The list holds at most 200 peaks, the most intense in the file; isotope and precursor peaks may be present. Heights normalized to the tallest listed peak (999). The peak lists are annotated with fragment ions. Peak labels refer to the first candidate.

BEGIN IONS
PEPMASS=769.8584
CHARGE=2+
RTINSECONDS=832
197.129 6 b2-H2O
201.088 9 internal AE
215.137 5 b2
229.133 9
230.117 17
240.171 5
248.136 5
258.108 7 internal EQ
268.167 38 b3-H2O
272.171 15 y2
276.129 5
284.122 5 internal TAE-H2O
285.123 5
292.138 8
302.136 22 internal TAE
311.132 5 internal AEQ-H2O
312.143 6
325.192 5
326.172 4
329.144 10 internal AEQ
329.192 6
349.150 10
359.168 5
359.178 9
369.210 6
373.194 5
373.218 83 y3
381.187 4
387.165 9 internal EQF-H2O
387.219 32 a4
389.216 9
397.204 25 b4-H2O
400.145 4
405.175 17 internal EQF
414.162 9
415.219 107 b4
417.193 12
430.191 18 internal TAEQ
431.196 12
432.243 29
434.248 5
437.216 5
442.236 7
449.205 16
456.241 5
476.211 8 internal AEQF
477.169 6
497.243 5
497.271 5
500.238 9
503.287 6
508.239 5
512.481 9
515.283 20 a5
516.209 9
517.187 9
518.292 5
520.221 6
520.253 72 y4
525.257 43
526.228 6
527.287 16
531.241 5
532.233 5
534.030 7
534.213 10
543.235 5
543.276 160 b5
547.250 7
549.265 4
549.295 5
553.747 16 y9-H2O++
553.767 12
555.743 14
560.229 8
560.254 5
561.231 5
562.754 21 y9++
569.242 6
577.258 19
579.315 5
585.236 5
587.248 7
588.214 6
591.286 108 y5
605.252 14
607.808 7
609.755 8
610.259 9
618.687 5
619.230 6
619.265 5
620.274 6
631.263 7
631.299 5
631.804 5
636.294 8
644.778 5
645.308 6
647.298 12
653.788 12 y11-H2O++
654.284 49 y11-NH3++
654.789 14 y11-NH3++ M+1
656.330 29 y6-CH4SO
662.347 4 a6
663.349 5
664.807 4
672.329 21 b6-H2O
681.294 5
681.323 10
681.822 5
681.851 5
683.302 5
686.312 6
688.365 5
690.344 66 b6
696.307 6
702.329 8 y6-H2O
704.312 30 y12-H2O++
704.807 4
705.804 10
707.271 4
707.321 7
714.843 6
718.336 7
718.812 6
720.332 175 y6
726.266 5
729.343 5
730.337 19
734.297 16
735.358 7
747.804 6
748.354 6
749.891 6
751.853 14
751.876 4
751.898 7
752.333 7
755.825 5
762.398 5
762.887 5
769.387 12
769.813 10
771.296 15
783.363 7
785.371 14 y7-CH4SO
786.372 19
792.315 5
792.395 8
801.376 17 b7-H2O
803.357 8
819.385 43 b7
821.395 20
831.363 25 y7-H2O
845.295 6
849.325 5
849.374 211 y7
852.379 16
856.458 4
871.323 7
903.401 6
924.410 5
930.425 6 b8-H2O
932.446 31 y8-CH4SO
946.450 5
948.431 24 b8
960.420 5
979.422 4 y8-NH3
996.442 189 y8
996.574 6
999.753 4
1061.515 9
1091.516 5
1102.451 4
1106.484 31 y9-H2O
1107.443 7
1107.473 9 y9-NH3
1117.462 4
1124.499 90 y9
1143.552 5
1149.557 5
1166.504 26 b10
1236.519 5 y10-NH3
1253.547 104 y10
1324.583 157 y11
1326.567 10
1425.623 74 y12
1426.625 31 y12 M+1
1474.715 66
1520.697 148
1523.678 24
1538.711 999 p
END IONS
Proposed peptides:
1) LTAEQFEEAM[Oxidation]TPR (0.99)
Calculated mass: 1537.7083 Da; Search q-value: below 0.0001; Protein: Aminotransferase (Amuc_1589, B2ULM2); Residues: 152-164; Residues whose order the peaks leave open: P12-R13

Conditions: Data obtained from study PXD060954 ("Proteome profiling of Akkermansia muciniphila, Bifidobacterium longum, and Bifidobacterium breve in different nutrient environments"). This sample is of Akkermansia muciniphila ATCC BAA-835 origin. The sample: strain: ATCC BAA-835; treatment: monoculture; medium: BHI base medium; material: cell pellet; time: 24 h. The digest was prepared with trypsin. These spectra were measured on timsTOF Pro.